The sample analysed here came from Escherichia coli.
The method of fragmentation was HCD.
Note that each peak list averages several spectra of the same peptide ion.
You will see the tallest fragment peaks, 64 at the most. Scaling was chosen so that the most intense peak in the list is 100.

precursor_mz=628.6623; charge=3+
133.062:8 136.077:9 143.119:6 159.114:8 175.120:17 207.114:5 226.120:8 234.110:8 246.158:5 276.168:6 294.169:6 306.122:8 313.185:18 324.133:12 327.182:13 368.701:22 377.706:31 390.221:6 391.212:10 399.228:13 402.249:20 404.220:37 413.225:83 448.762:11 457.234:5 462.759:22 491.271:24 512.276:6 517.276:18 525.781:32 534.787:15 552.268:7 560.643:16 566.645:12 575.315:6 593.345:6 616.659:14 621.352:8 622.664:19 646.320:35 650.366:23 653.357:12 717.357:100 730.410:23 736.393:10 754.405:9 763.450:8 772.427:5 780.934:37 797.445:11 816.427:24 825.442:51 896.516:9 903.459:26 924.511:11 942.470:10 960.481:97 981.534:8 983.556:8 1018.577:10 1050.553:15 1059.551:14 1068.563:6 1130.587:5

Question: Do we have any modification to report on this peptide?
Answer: The answer is no.

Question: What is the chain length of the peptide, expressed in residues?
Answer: It contains 17 residues.

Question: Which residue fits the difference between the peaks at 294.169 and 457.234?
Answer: Gap of 163.065 observed, consistent with residue mass 163.063 for tyrosine (Y).

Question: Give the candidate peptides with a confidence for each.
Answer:
  HRYPVTAVGSVAEDNLR (99%)

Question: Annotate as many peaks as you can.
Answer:
ion	m/z
immonium Y	136.077
y1	175.120
b2	294.169
b5++	327.182
b6-H2O++	368.701
b6++	377.706
y3	402.249
b7-H2O++	404.220
b7++	413.225
b3	457.234
b8++	462.759
b9++	491.271
y4	517.276
b10-H2O++	525.781
b10++	534.787
b11-H2O++	575.315
prec-H2O+++	622.664
y5	646.320
b5	653.357
y6	717.357
b6-H2O	736.393
b6	754.405
a7	797.445
y7	816.427
b7	825.442
a8	896.516
y8	903.459
b8	924.511
y9-H2O	942.470
y9	960.481
b9	981.534
b10-H2O	1050.553
y10	1059.551
b10	1068.563
y11	1130.587